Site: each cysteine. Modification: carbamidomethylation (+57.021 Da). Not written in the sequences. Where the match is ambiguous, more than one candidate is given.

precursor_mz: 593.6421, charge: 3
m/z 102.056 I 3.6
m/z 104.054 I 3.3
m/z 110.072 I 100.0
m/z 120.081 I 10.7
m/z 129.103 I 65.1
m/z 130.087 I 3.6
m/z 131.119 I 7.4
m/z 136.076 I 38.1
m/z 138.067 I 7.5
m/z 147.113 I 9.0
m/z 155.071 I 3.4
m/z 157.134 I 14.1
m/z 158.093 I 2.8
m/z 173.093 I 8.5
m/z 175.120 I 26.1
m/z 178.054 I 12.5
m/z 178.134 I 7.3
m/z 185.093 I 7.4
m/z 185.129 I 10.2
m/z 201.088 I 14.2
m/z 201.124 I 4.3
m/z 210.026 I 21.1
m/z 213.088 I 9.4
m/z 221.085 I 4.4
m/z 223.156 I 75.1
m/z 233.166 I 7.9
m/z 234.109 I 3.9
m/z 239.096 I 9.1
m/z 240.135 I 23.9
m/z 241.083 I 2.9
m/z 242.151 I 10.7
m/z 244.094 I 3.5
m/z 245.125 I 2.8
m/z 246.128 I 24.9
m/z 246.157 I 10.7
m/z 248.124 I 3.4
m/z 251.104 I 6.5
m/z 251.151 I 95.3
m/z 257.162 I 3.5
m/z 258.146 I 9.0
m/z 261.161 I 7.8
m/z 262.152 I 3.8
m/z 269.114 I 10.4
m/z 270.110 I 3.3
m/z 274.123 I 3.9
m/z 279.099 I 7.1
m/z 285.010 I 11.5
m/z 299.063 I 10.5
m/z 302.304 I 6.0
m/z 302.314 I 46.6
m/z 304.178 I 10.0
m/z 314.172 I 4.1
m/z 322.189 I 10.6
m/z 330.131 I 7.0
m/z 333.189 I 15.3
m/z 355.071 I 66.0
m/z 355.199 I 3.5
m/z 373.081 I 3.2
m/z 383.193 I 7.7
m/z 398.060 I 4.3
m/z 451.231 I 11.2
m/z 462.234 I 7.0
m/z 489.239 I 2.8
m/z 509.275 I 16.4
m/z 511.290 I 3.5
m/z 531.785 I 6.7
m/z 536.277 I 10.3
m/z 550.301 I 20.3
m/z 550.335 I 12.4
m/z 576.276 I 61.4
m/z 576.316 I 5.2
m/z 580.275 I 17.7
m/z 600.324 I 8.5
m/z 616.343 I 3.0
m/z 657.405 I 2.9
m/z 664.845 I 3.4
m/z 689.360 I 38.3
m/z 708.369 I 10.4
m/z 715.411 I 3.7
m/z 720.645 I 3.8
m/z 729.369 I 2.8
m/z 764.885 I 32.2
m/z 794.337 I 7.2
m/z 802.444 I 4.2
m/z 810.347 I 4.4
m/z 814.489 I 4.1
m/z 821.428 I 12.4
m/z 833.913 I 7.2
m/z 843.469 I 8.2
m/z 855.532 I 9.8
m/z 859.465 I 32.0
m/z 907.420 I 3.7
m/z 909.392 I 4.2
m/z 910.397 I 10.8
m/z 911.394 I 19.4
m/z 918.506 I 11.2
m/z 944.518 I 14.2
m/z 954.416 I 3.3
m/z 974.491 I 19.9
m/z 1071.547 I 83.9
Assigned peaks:
y1+ +R 175.120
y2+ +S 262.152
y3+ +A 333.189
y4+ +E 462.234
y5+ +N 576.276
y6+ +I 689.360
y7+ +L 802.444
y8+ +G 859.465
y9+ +D 974.491
y10+ +P 1071.547
y10++ 536.277
y11++ +K 600.324
y12++ +E 664.845
y13++ +E 729.369
y14++ +A 764.885
y15++ +L 821.428
b2+ +HL 251.151
b3+ +A 322.189
b4+ +E 451.231
b5+ +E 580.275
b6+ +K 708.369
b9++ +PDG 489.239
y1-NH3+ 158.093
y2-NH3+ 245.125
b3-H2O+ 304.178
a2+ 223.156
int. LA-CO 157.134
int. AE-CO 173.093
int. PD-CO 185.093
int. LA 185.129
int. AE 201.088
int. PD 213.088
int. EK-H2O 240.135
int. NE 244.094
int. EK 258.146
int. PDG 270.110
int. LAE 314.172
int. AEE 330.131
int. EKP 355.199
int. PDGL 383.193
E immonium 102.056
H immonium 110.072
Best hit: HLAEEKPDGLINEASR
Confidence: firm, 99%
Modified residues: none
Elemental formula: C75H123N23O27
Calculated mass: 1777.8959 Da
Share of listed intensity explained: 56%
Cleavages seen: 15 of 15
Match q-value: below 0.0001
Source protein: Zn regulated GTPase metalloprotein activator 1 (ZNG1A, A0AAA9T844)
Organism: Bos taurus

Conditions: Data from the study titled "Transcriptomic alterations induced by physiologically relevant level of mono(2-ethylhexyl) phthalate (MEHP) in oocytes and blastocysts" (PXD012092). Origin (species): Bos taurus. The sample: material: in vitro matured oocytes (pool of 200). Digested with trypsin. MS instrument: Q Exactive.